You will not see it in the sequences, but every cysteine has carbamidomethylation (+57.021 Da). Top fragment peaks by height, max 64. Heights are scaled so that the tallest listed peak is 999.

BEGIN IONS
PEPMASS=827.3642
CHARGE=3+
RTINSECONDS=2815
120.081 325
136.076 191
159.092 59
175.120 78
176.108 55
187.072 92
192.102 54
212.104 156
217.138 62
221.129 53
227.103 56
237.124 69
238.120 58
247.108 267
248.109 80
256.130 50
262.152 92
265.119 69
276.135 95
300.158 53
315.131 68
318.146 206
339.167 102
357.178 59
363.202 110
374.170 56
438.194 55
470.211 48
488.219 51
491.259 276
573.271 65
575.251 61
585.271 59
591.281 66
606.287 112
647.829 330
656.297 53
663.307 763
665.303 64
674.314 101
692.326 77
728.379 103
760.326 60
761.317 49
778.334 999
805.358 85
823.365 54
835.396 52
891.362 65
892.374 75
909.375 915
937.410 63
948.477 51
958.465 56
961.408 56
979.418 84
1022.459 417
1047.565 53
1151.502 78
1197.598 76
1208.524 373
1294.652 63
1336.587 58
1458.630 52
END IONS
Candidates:
1. YTAPSATMSSFQGELMDGDQTSR | 99%
PTMs: none
Precursor mass error: +3.1 ppm
Species: Homo sapiens
Order not shown by the fragments: Y1-T2, A3-A6, S9-F11
What each peak is:
y1: 175.120
y2: 262.152
y3: 363.202
y4: 491.259
y5: 606.287
y6: 663.307
y7: 778.334
y8: 909.375
y9: 1022.459
y10: 1151.502
y11: 1208.524
y12: 1336.587
b2: 265.119
b6: 591.281
b7: 692.326
b8: 823.365
b14: 1458.630
y7-18: 760.326
y8-18: 891.362
b2-18: 247.108
b3-18: 318.146
b6-18: 573.271
b7-18: 674.314
b8-18: 805.358
b10-18: 979.418
a2: 237.124
GE internal: 187.072
APS-18 internal: 238.120
APS internal: 256.130
FQ internal: 276.135
GEL internal: 300.158
QGE internal: 315.131
TAPS internal: 357.178
PSATM internal: 488.219
PSATMS internal: 575.251
imm F: 120.081
imm Y: 136.076

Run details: organism=Homo sapiens. Fragmentation | HCD.